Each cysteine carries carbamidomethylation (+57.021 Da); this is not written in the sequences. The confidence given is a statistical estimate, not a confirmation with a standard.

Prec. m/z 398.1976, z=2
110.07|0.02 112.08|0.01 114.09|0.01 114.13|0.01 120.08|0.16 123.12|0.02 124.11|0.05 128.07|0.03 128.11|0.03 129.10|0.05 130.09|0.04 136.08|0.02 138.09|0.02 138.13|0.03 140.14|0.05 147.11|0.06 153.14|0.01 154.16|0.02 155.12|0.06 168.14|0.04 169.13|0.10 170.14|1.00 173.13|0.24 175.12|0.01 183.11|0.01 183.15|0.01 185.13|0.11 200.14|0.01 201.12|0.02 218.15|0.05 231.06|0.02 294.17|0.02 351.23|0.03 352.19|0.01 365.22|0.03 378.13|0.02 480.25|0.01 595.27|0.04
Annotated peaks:
* 120.08 = imm. F
* 129.10 = y1-H2O+
* 130.09 = y1-NH3+
* 147.11 = y1+
* 173.13 = a2+
* 183.11 = b2-H2O+
* 200.14 = y2-H2O+
* 201.12 = b2+
* 218.15 = y2+
* 365.22 = y3+
* 378.13 = int DDF
* 480.25 = y4+
* 595.27 = y5+
Top candidate: SLDDFAK 0.85 / another sequence or form 0.15
Formula: C35H54N8O13
Calculated monoisotopic mass: 794.3810 Da
Error: -0.5 ppm
Explained intensity: 29%
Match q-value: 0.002
Protein match: Malate dehydrogenase (A0A7I4YWY3)

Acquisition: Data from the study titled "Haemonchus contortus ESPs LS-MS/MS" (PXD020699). The sample originates from Haemonchus contortus. Conditions of this sample: material: excretory-secretory products. enzyme=trypsin. Mass spectrometer: Q Exactive. Fragmentation method: HCD.